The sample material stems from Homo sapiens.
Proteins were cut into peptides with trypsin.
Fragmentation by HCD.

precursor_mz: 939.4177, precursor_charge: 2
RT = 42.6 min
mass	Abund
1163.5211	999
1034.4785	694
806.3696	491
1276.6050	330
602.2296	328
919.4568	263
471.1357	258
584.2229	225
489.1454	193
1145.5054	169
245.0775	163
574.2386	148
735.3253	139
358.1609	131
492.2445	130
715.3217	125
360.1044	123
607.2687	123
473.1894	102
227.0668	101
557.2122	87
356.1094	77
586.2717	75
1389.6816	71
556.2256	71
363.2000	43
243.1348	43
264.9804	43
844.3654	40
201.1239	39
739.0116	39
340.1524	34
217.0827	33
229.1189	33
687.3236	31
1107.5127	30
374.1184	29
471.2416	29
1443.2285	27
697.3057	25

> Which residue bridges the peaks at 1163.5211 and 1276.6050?
Gap of 113.0839 observed, consistent with residue mass 113.0841 for leucine or isoleucine (L/I).

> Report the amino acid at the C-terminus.
It is arginine (R).

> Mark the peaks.
y3 +TSR at 363.2000; y4 +E at 492.2445; y5 +D at 607.2687; y6 +Q at 735.3253; y7 +A at 806.3696; y8 +L at 919.4568; y9 +N(deam) at 1034.4785; y10 +E at 1163.5211; y11 +I at 1276.6050; y12 +L at 1389.6816; b2 +ED at 245.0775; b3 +E at 374.1184; b4 +D at 489.1454; b5 +L at 602.2296; b6 +I at 715.3217; b7 +E at 844.3654; y10-H2O at 1145.5054; b2-H2O at 227.0668; b3-H2O at 356.1094; b4-H2O at 471.1357; b5-H2O at 584.2229; b6-H2O at 697.3057; a2 at 217.0827; a5 at 574.2386; a6 at 687.3236; int(DL-CO) at 201.1239; int(DL) at 229.1189; int(IE) at 243.1348; int(EDL-H2O) at 340.1524; int(EDL) at 358.1609; int(DED) at 360.1044; int(DEDL) at 473.1894

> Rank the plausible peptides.
EDEDLIEN(deam)LAQDETSR
Conf.: 0.99

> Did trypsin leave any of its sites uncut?
Zero.

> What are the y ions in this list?
y3, y4, y5, y6, y7, y8, y9, y10, y11 and y12.

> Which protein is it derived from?
Protein Mdm4 (MDM4, O15151), residues 170 to 185.

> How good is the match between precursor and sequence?
The computed m/z is 939.4160; the error is therefore +1.8 ppm.